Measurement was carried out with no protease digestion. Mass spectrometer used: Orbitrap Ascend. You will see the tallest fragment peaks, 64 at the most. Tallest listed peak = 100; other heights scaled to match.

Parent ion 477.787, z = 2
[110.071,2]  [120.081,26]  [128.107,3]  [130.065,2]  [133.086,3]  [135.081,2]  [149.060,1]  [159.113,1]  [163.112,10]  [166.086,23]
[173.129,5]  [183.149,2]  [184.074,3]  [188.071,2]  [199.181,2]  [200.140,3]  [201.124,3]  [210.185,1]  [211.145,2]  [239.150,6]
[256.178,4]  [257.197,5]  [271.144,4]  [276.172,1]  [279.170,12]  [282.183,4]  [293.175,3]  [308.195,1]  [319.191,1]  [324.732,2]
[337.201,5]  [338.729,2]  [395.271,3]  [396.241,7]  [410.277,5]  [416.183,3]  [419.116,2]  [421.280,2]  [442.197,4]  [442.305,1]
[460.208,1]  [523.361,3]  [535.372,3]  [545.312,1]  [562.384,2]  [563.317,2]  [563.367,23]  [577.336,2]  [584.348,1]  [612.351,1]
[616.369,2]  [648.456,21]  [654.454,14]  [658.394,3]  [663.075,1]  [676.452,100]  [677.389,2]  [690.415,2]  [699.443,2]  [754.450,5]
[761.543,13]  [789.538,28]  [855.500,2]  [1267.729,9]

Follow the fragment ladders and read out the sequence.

The precursor, m/z 477.787 with charge state 2+, has neutral mass 953.559 Da.

The y series goes from the C-terminus, and its starting value is water plus a proton (19.018):
y1 166.086: +147.068 = F
y2 279.170: +113.084 = L/I
y 754.450: +475.280 = residues left unassigned
y 855.500: +101.050 = T
Interval from the last y ion to the full peptide (MH+): 99.07 = V

The b series goes from the N-terminus, and its starting value is a proton (1.007):
b2 201.124: +200.117 = a gap (could be L/I + S, or T + V, in either order)
b 563.317: +362.193 = residues left unassigned
Whole peptide (MH+, less water) minus the last b ion: 373.24 = residues left unassigned

Between the cleavages of b 563.317 and y 279.170, by the precursor mass: 113.09 = L/I

Result: VT[gap 362.193]LLF, incomplete where a mass is shown. L = Leu or Ile.

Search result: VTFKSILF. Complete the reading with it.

362.193 Da is FKS, whose residues add up to 362.195.
The peptide's calculated mass is 953.559 Da.

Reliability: secure
Fragment annotation: 120.081 imm. F, 166.086 y_1+, 279.170 y_2+, 173.129 a_2+, 754.450 y_6+, 201.124 b_2+, 658.394 b_6-H2O+, 563.317 b_5+, 855.500 y_7+, 545.312 b_5-H2O+